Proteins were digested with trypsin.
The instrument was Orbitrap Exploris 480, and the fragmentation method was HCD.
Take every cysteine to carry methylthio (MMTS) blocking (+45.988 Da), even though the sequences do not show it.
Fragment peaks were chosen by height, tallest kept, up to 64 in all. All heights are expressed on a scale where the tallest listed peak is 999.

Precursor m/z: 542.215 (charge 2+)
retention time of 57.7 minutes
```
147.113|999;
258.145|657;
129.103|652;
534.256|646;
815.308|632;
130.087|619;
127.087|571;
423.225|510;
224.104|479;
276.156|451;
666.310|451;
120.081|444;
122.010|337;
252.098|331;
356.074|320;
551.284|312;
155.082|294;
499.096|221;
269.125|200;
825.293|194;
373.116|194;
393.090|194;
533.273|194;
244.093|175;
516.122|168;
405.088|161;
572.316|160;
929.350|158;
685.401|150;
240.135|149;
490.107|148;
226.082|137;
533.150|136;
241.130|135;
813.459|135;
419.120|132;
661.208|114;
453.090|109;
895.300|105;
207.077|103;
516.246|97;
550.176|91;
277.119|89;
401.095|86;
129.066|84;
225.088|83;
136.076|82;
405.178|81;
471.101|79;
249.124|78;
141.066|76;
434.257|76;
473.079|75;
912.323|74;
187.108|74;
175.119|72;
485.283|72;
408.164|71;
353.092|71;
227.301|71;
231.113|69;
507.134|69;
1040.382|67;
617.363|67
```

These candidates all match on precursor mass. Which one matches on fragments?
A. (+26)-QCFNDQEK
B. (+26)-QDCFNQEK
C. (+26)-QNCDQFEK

C ((+26)-QNCDQFEK). Match counts for b and y ions: 4 for A, 4 for B and 11 for C.

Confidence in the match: 90%
Interpreted peaks: 147.11 is y1; 258.15 is y2-H2O; 129.10 is y1-H2O; 534.26 is y4-NH3; 815.31 is y6; 130.09 is y1-NH3; 127.09 is a1; 423.23 is y3; 276.16 is y2; 666.31 is y5; 120.08 is imm. F; 252.10 is b2-NH3; 551.28 is y4; 155.08 is b1; 269.13 is b2; 393.09 is int. CDQ; 533.27 is y4-H2O; 244.09 is int. DQ; 516.12 is b4-NH3; 929.35 is y7; 533.15 is b4; 241.13 is a2; 661.21 is b5; 277.12 is int. FE; 401.10 is b3-NH3; 405.18 is int. QFE; 249.12 is int. FE-CO; 912.32 is y7-NH3; 507.13 is int. NCDQ